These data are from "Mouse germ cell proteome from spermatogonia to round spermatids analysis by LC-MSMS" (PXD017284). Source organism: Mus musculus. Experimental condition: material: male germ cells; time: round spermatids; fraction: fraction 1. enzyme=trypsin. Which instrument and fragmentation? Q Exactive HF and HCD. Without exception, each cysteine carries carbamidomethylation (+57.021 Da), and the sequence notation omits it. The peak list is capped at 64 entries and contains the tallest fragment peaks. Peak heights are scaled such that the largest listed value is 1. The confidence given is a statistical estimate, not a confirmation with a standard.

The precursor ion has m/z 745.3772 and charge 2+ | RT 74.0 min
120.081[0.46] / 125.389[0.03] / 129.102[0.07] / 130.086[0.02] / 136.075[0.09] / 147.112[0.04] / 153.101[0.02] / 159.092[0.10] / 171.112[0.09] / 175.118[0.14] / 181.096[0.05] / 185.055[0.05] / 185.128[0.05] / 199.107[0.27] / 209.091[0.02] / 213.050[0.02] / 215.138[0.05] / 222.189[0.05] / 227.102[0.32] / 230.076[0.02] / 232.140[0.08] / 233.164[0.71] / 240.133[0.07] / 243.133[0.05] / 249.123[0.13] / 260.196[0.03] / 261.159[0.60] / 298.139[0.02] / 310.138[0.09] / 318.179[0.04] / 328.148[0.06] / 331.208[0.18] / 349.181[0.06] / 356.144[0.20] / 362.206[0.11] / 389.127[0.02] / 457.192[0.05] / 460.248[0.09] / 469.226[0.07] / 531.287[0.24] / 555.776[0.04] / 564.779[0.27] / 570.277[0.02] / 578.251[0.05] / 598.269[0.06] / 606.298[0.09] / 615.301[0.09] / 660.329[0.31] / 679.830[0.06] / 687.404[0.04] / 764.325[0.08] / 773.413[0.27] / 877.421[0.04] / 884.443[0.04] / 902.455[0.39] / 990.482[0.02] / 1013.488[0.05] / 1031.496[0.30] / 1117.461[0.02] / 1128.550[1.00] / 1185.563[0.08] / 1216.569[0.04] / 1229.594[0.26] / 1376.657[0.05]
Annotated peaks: 120.081 (Imm-F), 171.112 (internal-TP-CO), 175.118 (y1), 181.096 (internal-TP-H2O), 199.107 (internal-TP), 209.091 (internal-PE-H2O), 215.138 (internal-EL-CO), 227.102 (internal-PE), 232.140 (y2), 233.164 (a2), 243.133 (internal-EL), 249.123 (internal-FT), 261.159 (b2), 310.138 (internal-TPE-H2O), 328.148 (internal-TPE), 331.208 (y3), 356.144 (internal-PEE), 362.206 (b3), 457.192 (internal-TPEE), 460.248 (y4), 469.226 (internal-PEEL), 531.287 (y5), 555.776 (y10-H2O^2), 564.779 (y10^2), 598.269 (internal-PEELE), 606.298 (y11-H2O^2), 615.301 (y11^2), 660.329 (y6), 679.830 (y12-H2O^2), 773.413 (y7), 884.443 (y8-H2O), 902.455 (y8), 1013.488 (y9-H2O), 1031.496 (y9), 1128.550 (y10), 1229.594 (y11), 1376.657 (y12)
Candidates, best first:
1. IFTPEELEAEVGR (99%)
Monoisotopic mass: 1488.7460 Da
Precursor mass error: -4.1 ppm
Matched intensity: 86%
Backbone bonds with an ion: 12 of 12
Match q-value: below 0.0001
Species: Mus musculus
Residues whose order the peaks leave open: none